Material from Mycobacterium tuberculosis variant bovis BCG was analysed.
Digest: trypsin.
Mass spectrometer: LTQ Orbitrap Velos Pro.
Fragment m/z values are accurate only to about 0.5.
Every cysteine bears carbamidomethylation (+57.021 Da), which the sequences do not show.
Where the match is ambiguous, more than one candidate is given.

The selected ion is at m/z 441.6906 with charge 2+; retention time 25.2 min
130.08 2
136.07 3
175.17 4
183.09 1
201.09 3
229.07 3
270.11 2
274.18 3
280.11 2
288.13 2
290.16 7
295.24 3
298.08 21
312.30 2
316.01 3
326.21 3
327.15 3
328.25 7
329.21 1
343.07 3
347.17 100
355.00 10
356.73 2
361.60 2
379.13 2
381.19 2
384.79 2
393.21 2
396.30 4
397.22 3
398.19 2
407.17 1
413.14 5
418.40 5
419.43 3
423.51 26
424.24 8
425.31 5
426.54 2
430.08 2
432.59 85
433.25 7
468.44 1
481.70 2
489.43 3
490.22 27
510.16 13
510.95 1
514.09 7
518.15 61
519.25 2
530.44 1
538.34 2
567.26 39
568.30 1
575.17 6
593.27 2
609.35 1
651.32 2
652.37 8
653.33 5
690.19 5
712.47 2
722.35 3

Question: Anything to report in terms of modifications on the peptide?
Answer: No modifications to list.

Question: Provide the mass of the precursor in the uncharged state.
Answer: It comes to 881.367 Da, via (m/z − 1.00728) × 2.

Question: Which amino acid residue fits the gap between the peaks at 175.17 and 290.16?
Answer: Measured gap 114.99 versus residue mass 115.03: a match to aspartate (D).

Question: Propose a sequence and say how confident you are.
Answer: EWGYGDR
Probability: 99%

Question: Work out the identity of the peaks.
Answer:
m/z 136.07: Imm-Y
m/z 175.17: y1
m/z 290.16: y2
m/z 298.08: b2-18
m/z 347.17: y3
m/z 432.59: precursor-18^2
m/z 510.16: y4
m/z 518.15: b4-18
m/z 519.25: b4-18 isotope
m/z 567.26: y5
m/z 568.30: y5 isotope
m/z 575.17: b5-18
m/z 690.19: b6-18

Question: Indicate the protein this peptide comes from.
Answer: Uncharacterized oxidoreductase Rv2298 (Rv2298, P9WQA7), residues 26 to 32.

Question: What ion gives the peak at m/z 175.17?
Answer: m/z 175.17 is y1: the last residue (R), charge 1+.

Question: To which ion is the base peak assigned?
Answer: Peak at m/z 347.17, assigned y3: the last 3 residues (GDR), charge 1+.

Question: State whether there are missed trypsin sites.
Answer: No missed sites.